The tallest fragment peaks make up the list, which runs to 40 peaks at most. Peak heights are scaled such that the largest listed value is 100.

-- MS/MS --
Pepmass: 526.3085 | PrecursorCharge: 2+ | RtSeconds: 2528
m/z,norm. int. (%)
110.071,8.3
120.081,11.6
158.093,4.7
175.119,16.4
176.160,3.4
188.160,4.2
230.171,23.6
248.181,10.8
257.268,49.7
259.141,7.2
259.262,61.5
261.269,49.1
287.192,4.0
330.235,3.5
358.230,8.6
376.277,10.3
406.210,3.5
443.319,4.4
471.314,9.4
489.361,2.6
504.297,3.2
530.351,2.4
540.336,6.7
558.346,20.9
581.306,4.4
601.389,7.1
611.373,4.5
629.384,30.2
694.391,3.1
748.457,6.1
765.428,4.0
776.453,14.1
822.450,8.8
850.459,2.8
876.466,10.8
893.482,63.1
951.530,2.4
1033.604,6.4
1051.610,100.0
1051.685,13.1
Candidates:
* [+229.1629]-GAISAFTR 0.99
Modifications: a TMT 6/10/11-plex tag on the N-terminus; Elemental formula: C44[13C]4H79N12[15N]O13; Matched intensity: 49%; Bond coverage: 7 of 7; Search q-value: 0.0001; Protein match: Uncharacterized oxidoreductase YjdA (yjdA, O31642); Protein's organism: Bacillus subtilis; Residues whose order the peaks leave open: none
Marked peaks: 120.08 imm(F), 158.09 y1-NH3, 175.12 y1, 230.17 tag ion, 259.14 y2-NH3, 287.19 b1, 330.24 a2, 358.23 b2, 406.21 y3-NH3, 443.32 a3, 471.31 b3, 530.35 a4, 540.34 b4-H2O, 558.35 b4, 581.31 y5, 601.39 a5, 611.37 b5-H2O, 629.38 b5, 694.39 y6, 748.46 a6, 765.43 y7, 776.45 b6, 1051.61 parent

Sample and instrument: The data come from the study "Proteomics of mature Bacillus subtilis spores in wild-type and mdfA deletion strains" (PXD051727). The sample was taken from Bacillus subtilis PY79. Sample conditions: strain: PY79; material: mature spores; extract: high pH reversed-phase peptide fraction; fraction: 6. The proteins were cleaved with trypsin. Instrument for these spectra: Orbitrap Fusion.